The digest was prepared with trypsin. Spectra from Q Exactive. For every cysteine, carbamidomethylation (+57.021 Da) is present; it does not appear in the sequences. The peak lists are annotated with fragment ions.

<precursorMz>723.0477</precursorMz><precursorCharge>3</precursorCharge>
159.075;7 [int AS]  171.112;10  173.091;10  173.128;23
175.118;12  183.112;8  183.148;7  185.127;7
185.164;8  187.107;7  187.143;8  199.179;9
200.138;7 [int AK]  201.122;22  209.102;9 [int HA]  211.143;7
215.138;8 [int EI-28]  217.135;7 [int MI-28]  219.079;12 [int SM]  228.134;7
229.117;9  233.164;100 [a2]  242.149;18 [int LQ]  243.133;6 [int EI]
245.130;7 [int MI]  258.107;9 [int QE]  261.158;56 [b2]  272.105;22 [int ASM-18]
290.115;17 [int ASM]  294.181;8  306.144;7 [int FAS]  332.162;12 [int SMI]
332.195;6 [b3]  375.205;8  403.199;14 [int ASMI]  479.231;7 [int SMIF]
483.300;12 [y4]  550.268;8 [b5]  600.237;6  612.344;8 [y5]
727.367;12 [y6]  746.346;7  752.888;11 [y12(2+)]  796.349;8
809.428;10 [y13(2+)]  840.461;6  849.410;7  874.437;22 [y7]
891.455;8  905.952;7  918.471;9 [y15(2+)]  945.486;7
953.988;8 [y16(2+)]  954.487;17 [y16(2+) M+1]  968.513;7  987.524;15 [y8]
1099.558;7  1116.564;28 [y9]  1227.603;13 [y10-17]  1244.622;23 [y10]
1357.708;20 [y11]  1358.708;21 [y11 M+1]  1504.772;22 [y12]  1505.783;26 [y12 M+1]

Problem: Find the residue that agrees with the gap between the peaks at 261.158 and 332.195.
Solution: Subtraction gives 71.037, which matches the residue mass of alanine (A) (71.037).

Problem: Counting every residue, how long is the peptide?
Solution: Peptide length = 18 residues.

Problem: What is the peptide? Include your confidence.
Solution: LFASMIFLQEIFDEHAKK
How sure: almost certain, 99%

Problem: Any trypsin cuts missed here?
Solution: 1 skipped, after K17.